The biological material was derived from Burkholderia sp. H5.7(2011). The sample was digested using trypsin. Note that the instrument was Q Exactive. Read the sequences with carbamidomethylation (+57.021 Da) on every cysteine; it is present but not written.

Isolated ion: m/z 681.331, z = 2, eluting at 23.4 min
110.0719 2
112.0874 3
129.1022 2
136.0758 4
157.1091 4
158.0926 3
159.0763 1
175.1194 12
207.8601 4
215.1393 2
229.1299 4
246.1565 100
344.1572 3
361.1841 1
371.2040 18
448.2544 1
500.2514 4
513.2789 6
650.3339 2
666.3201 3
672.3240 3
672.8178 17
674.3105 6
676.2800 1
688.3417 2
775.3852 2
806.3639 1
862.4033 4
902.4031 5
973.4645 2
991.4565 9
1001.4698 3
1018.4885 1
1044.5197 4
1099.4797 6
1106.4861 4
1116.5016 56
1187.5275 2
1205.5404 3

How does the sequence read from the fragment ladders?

The precursor appears at m/z 681.331 with charge 2+; its neutral mass is 1360.647 Da.

y series from the C-terminal end, starting value H2O + H+ (19.018):
y1 175.1194: +156.1016 = R
y2 246.1565: +71.0371 = A
y3 361.1841: +115.0276 = D
y 688.3417: +327.1576 = an unassigned stretch
y 775.3852: +87.0435 = S
y 862.4033: +87.0181 = S
y 991.4565: +129.0532 = E
y 1106.4861: +115.0296 = D
y 1205.5404: +99.0543 = V
Interval from the last y ion to the full peptide (MH+): 156.11 = R

Series: b; read from: N-terminus; start: a proton (1.007):
b 371.2040: +370.1967 = an unassigned stretch
b 500.2514: +129.0474 = E
b 674.3105: +174.0591 = perhaps S + S
b 902.4031: +228.0926 = possibly D + L/I, or E + V, or M + P, or N + N (order not shown)
b 1001.4698: +99.0667 = V
b 1116.5016: +115.0318 = D
b 1187.5275: +71.0259 = A
MH+ minus water minus the last b ion: 156.12 = R

Result: RVDESS<228.0926>VDAR, incomplete where a mass is shown.

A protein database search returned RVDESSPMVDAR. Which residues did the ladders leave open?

PM accounts for the 228.0926 gap (calc. 228.093).
The whole peptide comes to 1360.641 Da, against 1360.647 measured.

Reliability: near certain, 99%
Fragment annotation: {"112.09": "imm. R-NH3", "157.11": "y1-H2O", "158.09": "y1-NH3", "175.12": "y1", "229.13": "y2-NH3", "246.16": "y2", "344.16": "y3-NH3", "361.18": "y3", "371.20": "b3", "500.25": "b4", "672.32": "precursor-H2O++", "672.82": "precursor-NH3++", "674.31": "b6", "688.34": "y6", "775.39": "y7", "862.40": "y8", "902.40": "b8", "991.46": "y9", "1001.47": "b9", "1099.48": "b10-NH3", "1106.49": "y10", "1116.50": "b10", "1187.53": "b11", "1205.54": "y11"}